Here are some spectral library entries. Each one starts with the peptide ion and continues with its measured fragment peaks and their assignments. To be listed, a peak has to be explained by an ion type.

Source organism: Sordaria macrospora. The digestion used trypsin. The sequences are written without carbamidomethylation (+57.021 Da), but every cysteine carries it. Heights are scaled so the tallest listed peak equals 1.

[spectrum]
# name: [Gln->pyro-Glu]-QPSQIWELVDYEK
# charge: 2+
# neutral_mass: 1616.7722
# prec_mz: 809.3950
#m/z|интенсивность|отнесение
1194.604|0.22|y9
1081.522|1.00|y8
965.474|0.03|b8
895.442|0.34|y7
877.434|0.09|y7-H2O
852.390|0.11|b7
766.401|0.30|y6
723.348|0.19|b6
653.313|0.21|y5
554.246|0.41|y4
542.298|0.01|int(IWEL)
537.269|0.41|b5
528.281|0.02|int(WELV)
520.242|0.03|b5-NH3
509.274|0.19|a5
457.229|0.01|int(ELVD)
439.217|0.24|y3
429.214|0.09|int(IWE)
424.183|0.65|b4
408.141|0.02|int(DYE)
406.172|0.14|b4-H2O
396.187|0.13|a4
328.186|0.02|int(LVD)
316.129|0.09|int(WE)
313.150|0.22|int(PSQ)
300.172|0.01|int(IW)
296.124|0.04|b3
295.141|0.08|int(PSQ-H2O)
293.114|0.02|int(YE)
279.098|0.03|b3-NH3
276.155|0.09|y2
258.145|0.07|y2-H2O
216.098|0.52|int(SQ)
209.092|0.17|b2
198.088|0.06|int(SQ-H2O)
181.097|0.07|a2
159.092|0.03|W immonium
147.113|0.09|y1
136.076|0.02|Y immonium
130.086|0.03|y1-NH3
129.102|0.04|y1-H2O
Posterior probability: 99%

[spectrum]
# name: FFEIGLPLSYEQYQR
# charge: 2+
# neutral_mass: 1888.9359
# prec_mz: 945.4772
#m/z|интенсивность|отнесение
1595.801|0.01|y13
1466.758|0.03|y12
1353.681|0.28|y11
1296.668|0.05|b11
1183.574|1.00|y9
1166.555|0.04|y9-NH3
1086.524|0.05|y8
973.441|0.12|y7
886.415|0.04|y6
723.343|0.04|y5
594.294|0.13|b5
576.285|0.02|b5-H2O
566.298|0.06|a5
537.274|0.01|b4
447.223|0.05|int(FEIG)
424.186|0.15|b3
390.202|0.02|int(FEI)
303.178|0.01|y2
300.157|0.02|int(EIG)
295.144|0.18|b2
284.198|0.02|int(IGL)
277.118|0.06|int(FE)
267.149|0.17|a2
211.145|0.02|int(LP)
183.149|0.02|int(LP-CO)
175.119|0.03|y1
136.075|0.02|Y immonium
Posterior probability: 99%

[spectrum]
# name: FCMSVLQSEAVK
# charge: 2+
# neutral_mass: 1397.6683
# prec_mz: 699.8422
#m/z|интенсивность|отнесение
1251.605|0.05|y11
1091.576|1.00|y10
1073.556|0.06|y10-H2O
960.537|0.72|y9
873.501|0.27|y8
774.435|0.64|y7
661.353|0.21|y6
644.327|0.08|y6-NH3
643.337|0.06|y6-H2O
533.292|0.24|y5
526.179|0.05|b4
508.169|0.10|b4-H2O
446.263|0.07|y4
439.145|0.09|b3
428.251|0.02|y4-H2O
416.177|0.02|int(QSEA)
387.184|0.02|int(SEAV)
379.110|0.06|int(CMS)
361.102|0.07|int(CMS-H2O)
318.146|0.02|int(MSV)
317.218|0.11|y3
308.106|0.88|b2
300.139|0.03|int(MSV-H2O)
292.078|0.06|int(CM)
288.117|0.05|int(SEA)
280.111|0.19|a2
264.083|0.06|int(CM-CO)
246.181|0.05|y2
242.149|0.05|int(LQ)
187.107|0.03|int(SV)
147.113|0.09|y1
133.043|0.05|C(cam) immonium
130.086|0.05|y1-NH3
129.102|0.05|y1-H2O
120.081|0.63|F immonium
104.053|0.13|M immonium
Posterior probability: 99%

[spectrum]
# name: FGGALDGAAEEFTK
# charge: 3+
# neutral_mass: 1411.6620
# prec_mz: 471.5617
#m/z|интенсивность|отнесение
967.433|0.05|y9
852.398|0.10|y8
795.385|0.07|y7
724.352|1.00|y6
706.336|0.07|y6-H2O
671.314|0.06|b8-H2O
653.313|0.62|y5
635.303|0.28|y5-H2O
618.286|0.12|b7
600.277|0.11|b7-H2O
590.290|0.06|a7
561.270|0.07|b6
543.257|0.09|b6-H2O
524.270|0.43|y4
506.262|0.16|y4-H2O
446.240|0.18|b5
418.244|0.16|a5
395.230|0.33|y3
333.155|0.26|b4
330.129|0.14|int(AEE)
305.162|0.14|a4
299.171|0.08|int(GGAL)
262.118|0.22|b3
259.090|0.09|int(EE)
249.123|0.10|int(FT)
248.160|0.39|y2
231.112|0.05|int(FT-H2O)
230.149|0.10|y2-H2O
221.128|0.05|int(FT-CO)
205.097|0.09|b2
201.087|0.25|int(AE)
186.087|0.06|int(GGA)
173.092|0.18|int(AE-CO)
173.056|0.05|int(DG)
147.113|0.23|y1
130.086|0.12|y1-NH3
129.102|0.19|y1-H2O
129.066|0.09|int(GA)
120.081|0.56|F immonium
102.055|0.15|E immonium
101.071|0.09|int(GA-CO)
Posterior probability: 99%